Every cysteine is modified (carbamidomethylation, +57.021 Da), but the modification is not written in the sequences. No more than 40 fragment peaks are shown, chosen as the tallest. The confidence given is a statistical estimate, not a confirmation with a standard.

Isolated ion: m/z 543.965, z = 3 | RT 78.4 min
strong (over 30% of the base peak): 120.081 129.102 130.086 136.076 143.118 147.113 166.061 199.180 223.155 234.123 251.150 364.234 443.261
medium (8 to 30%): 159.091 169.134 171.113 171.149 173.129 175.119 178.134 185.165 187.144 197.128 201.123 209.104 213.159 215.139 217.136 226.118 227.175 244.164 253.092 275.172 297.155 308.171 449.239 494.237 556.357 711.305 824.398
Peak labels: 147.11 is y1 +K, 275.17 is y3 +GA, 443.26 is y5 +PA, 251.15 is b2 +LH, 364.23 is b3 +L, 129.10 is y1-H2O, 130.09 is y1-NH3, 201.12 is y2-NH3, 223.16 is a2, 226.12 is internal-PAG, 297.16 is internal-PAGA
First choice: LHLLMVDDHIPAGAK
P(correct): 90%
Mods: none; Share of listed intensity explained: 43%; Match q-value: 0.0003; Order not fixed by the main ion series: L1-H2, L4-I10, P11-A12, G13-A14

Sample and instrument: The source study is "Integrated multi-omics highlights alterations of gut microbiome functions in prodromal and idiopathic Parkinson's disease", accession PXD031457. Recorded for this sample: organism: human gut metagenome; material: feces. Cleaved with trypsin. The experiment used Q Exactive HF as its mass spectrometer.